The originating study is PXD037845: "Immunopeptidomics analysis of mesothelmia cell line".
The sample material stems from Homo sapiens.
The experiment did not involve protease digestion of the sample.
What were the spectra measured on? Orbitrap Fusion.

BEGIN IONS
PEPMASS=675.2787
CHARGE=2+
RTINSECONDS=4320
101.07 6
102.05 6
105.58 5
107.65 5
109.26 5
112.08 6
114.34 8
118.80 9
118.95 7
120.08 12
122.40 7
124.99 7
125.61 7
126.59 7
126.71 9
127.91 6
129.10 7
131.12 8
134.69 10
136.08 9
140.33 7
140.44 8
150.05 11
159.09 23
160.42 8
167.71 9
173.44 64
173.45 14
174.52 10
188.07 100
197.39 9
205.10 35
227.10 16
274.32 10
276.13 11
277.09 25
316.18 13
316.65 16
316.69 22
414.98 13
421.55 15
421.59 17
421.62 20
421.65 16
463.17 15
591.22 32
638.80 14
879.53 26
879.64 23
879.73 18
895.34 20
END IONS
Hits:
1) M(ox)EWQPEEQAW: confident
Formula: C60H80N14O20S | Calculated monoisotopic mass: 1348.5394 Da | Precursor mass error: +2.6 ppm | Explained intensity: 19% | Bond coverage: 5 of 9 | Order not fixed by the main ion series: M1-E2, P5-Q8
Peak assignments:
| m/z | ion |
|---|---|
| 205.10 | y1+ |
| 276.13 | y2+ |
| 277.09 | b2+ |
| 463.17 | b3+ |
| 591.22 | b4+ |
| 101.07 | Imm-Q |
| 102.05 | Imm-E |
| 159.09 | Imm-W |